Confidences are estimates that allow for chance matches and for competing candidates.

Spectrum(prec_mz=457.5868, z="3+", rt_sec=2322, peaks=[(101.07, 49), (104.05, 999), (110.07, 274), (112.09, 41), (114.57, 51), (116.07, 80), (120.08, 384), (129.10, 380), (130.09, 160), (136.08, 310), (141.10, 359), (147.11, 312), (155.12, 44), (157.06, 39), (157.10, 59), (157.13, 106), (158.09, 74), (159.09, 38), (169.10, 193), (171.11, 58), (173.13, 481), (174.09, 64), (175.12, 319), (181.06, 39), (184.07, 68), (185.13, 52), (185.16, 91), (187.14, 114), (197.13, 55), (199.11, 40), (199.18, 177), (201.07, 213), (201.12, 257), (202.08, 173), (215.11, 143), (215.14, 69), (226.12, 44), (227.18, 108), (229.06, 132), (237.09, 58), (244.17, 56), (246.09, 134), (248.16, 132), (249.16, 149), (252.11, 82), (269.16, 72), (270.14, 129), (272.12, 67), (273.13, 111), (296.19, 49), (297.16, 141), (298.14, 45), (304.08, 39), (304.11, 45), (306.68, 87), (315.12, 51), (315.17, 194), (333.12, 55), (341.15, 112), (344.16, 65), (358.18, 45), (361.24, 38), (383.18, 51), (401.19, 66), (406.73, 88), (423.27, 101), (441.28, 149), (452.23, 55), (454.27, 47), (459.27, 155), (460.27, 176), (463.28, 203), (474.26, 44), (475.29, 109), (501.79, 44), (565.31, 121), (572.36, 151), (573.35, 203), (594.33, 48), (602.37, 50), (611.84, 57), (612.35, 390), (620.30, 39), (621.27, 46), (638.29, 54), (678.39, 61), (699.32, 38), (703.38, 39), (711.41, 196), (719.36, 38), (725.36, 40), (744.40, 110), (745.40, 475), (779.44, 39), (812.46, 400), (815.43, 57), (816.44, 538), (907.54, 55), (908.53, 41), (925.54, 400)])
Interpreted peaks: y1 +K 147.11, y2 +T 248.16, y3 +L 361.24, y4 +N 475.29, y5 +H 612.35, y5^2+ 306.68, y6 +V 711.41, y7 +T 812.46, y7^2+ 406.73, y8 +L 925.54, y8^2+ 463.28, b2 +MN 246.09, b3 +S 333.12, y1-H2O 129.10, y1-NH3 130.09, y2-NH3^2+ 116.07, y8-H2O 907.54, y8-H2O^2+ 454.27, y11-NH3^2+ 611.84, b2-NH3 229.06, b3-H2O 315.12, internal NSI-H2O 297.16, internal NSI 315.17, internal TVHN 452.23, M immonium 104.05, H immonium 110.07
Match: MNSILTVHNLTK, probability 0.99
Backbone bonds with an ion: 10 of 11 | Neutral mass: 1369.739 Da | Order taken from the database: M1-N2

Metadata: This one is from Maribacter sp. MAR_2009_72. Sample conditions: strain: MAR_2009_72 (DSM 29384); material: cells; medium: HaHa_100V with 0.3 g/L casamino acids; treatment: galactose; dose: 2 g/L; time: harvest at OD600 0.25. Digestion of the proteins employed trypsin. Tandem mass spectra were obtained on Q Exactive HF by means of HCD fragmentation.